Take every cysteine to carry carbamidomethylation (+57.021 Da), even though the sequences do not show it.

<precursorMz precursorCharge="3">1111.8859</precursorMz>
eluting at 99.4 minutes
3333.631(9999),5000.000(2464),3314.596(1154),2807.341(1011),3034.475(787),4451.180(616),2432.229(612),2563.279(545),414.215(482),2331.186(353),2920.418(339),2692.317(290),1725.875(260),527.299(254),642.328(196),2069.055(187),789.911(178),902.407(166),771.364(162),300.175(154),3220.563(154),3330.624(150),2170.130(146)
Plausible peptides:
1. LWNLDEMTYVETLFGHQEPIQAIDALMR | 90%
Modifications: none
Mass error: +4.5 ppm
Cleavages seen: 11 of 27
Assigned peaks:
precursor: 3333.631
y24: 2807.341
y26: 3034.475
y21: 2432.229
y22: 2563.279
b3: 414.215
y20: 2331.186
y25: 2920.418
y23: 2692.317
y15: 1725.875
b4: 527.299
b5: 642.328
y18: 2069.055
y14^2: 789.911
b7: 902.407
b6: 771.364
b2: 300.175
y27: 3220.563

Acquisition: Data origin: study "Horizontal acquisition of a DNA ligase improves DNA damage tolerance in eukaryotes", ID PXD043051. The material is from Adineta vaga. The sample: material: whole animal soluble protein extract. Proteolytic enzyme: trypsin. The instrument used was timsTOF Pro.